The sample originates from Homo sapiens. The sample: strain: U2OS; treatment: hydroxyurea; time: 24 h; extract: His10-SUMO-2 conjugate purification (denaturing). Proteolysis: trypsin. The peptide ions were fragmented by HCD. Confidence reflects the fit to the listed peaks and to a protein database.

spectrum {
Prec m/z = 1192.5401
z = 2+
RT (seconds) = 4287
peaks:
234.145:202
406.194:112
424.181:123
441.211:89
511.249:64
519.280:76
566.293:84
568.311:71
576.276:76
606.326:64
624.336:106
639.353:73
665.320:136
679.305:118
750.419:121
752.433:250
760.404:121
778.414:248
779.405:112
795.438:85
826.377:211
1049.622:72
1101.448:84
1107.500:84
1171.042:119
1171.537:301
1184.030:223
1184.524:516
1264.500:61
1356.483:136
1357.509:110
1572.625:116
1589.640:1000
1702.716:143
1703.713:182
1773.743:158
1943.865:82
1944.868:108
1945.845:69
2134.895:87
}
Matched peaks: 234.145 -> y2, 406.194 -> y4, 519.280 -> y5, 679.305 -> y6, 826.377 -> y7, 1101.448 -> y9, 1264.500 -> y10, 1589.640 -> y13, 1702.716 -> y14, 1773.743 -> y15, 1943.865 -> y17, 441.211 -> b4, 795.438 -> b8, 1572.625 -> y13-NH3, 424.181 -> b4-NH3, 665.320 -> b7-NH3, 778.414 -> b8-NH3, 1184.030 -> p-NH3 2+, 1184.524 -> p-NH3 2+ 13C, 1703.713 -> y14 13C, 1944.868 -> y17 13C
Rank 1: (carb)-KGPDGLALPNNYC(cam)DFC(cam)LGDSK, secure
Molecular formula: C101H154N28O35S2 | Calculated mass: 2383.0573 Da | Explained intensity: 66% | Backbone bonds with an ion: 11 of 20 | Protein: Zinc finger protein ubi-d4 (DPF2, Q92785) | Residues: 261-281 | Taxon: Homo sapiens